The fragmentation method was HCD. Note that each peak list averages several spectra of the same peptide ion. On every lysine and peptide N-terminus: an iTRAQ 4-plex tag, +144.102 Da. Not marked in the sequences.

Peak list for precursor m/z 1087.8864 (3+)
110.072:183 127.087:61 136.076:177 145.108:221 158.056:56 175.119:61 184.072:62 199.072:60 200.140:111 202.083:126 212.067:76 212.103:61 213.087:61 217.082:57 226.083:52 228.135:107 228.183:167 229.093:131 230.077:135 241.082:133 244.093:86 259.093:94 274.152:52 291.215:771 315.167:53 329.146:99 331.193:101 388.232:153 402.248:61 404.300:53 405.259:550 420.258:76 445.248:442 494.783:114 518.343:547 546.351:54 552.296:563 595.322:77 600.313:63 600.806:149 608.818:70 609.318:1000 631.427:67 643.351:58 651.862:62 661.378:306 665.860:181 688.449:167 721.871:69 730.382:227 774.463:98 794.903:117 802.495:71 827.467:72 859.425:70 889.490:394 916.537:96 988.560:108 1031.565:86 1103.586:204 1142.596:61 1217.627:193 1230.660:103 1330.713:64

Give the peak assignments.
m/z 291.215: y1 +K
m/z 405.259: y2 +N
m/z 518.343: y3 +L
m/z 631.427: y4 +I
m/z 688.449: y5 +G
m/z 802.495: y6 +N
m/z 916.537: y7 +N
m/z 1031.565: y8 +D
m/z 1230.660: y10 +AQ
m/z 274.152: b1 +E
m/z 546.351: b2 +K
m/z 661.378: b3 +D
m/z 331.193: b3++
m/z 774.463: b4 +L
m/z 889.490: b5 +D
m/z 445.248: b5++
m/z 988.560: b6 +V
m/z 494.783: b6++
m/z 1103.586: b7 +D
m/z 552.296: b7++
m/z 1217.627: b8 +N
m/z 609.318: b8++
m/z 1330.713: b9 +I
m/z 665.860: b9++
m/z 730.382: b10++ +E
m/z 794.903: b11++ +E
m/z 859.425: b12++ +E
m/z 388.232: y2-NH3
m/z 1142.596: y9-NH3
m/z 600.313: b8-H2O++
m/z 600.806: b8-NH3++
m/z 721.871: b10-NH3++
m/z 184.072: int SN-H2O
m/z 199.072: int ES-H2O
m/z 200.140: int NI-CO
m/z 202.083: int SN
m/z 217.082: int ES
m/z 228.135: int NI
m/z 229.093: int NN
m/z 230.077: int DN
m/z 241.082: int EE-H2O
m/z 244.093: int QD
m/z 259.093: int EE
m/z 315.167: int SNI
m/z 329.146: int VDN
m/z 145.108: cleaved tag

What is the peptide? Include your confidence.
EKDLDVDNIEEESNIAQDNNGILNK
Match confidence: high
Alternatives: none close

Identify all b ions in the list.
b1, b2, b3, b4, b5, b6, b7, b8, b9, b10, b11 and b12.